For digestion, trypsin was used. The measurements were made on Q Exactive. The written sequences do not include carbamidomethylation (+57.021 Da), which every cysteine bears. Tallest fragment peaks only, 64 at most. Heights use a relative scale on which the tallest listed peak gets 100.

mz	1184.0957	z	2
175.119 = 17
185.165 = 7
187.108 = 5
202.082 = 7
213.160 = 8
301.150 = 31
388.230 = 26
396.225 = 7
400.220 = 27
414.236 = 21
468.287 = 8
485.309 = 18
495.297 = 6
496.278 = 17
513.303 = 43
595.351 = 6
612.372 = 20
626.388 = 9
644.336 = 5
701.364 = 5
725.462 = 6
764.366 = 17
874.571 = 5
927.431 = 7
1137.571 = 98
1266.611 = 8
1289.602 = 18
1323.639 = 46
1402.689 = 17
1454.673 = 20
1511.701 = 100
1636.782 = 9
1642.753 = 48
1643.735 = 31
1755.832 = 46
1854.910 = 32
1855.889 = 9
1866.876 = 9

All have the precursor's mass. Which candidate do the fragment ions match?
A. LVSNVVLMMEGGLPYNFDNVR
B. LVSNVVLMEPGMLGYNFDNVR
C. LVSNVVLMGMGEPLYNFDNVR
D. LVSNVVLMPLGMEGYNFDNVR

Choose C, LVSNVVLMGMGEPLYNFDNVR. Matched fragment ions of the b and y series: 14 for A, 13 for B, 17 for C and 13 for D.

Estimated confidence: 99%
Ion assignments: 1511.70: y13 | 1137.57: y9 | 1642.75: y14 | 1755.83: y15 | 1323.64: y11 | 513.30: b5 | 1854.91: y16 | 301.15: int. VSN | 400.22: int. VSNV | 388.23: y3 | 414.24: b4 | 612.37: b6 | 1454.67: y12 | 485.31: a5 | 764.37: y6 | 496.28: b5-NH3 | 175.12: y1 | 213.16: b2 | 1266.61: y10 | 927.43: y7 | 202.08: int. SN | 396.23: b4-H2O | 185.17: a2 | 495.30: b5-H2O | 595.35: b6-NH3 | 725.46: b7 | 187.11: int. VS